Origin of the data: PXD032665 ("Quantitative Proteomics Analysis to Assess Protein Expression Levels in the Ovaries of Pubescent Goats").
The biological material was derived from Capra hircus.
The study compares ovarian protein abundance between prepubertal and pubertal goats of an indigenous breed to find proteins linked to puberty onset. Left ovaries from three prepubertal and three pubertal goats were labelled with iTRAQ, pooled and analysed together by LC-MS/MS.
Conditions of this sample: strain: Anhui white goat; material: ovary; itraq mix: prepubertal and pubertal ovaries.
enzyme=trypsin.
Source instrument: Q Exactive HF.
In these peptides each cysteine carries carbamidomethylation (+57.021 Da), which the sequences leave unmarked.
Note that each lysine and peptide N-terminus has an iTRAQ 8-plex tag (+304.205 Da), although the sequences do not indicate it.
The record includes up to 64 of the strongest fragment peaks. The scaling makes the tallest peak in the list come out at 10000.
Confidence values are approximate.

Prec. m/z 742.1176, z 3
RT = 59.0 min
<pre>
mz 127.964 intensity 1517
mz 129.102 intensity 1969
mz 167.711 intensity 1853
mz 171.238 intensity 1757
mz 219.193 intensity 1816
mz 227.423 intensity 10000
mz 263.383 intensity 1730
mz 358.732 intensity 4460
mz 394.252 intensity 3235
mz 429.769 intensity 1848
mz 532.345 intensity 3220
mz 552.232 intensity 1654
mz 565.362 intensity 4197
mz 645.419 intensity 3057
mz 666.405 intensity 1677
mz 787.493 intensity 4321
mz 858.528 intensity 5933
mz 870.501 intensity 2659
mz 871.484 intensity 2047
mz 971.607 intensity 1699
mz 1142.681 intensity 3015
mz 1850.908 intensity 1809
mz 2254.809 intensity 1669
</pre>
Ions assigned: 532.345 [b3] | 565.362 [y3] | 645.419 [b4] | 666.405 [y4] | 787.493 [b6] | 858.528 [b7] | 870.501 [y6] | 971.607 [b8] | 1142.681 [b11]
Candidates, best first:
1. VAGIAAALGGGVLGFTGGK | 90%
Modifications: only the fixed ones
Theoretical neutral mass: 2223.3201 Da
Error: +4.9 ppm
Intensity explained: 44%
Bond coverage: 9 of 18
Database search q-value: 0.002
Measured neutral mass: 2223.331 Da
Order not fixed by the main ion series: V1-G3, V12-L13, G14-F15, G17-K19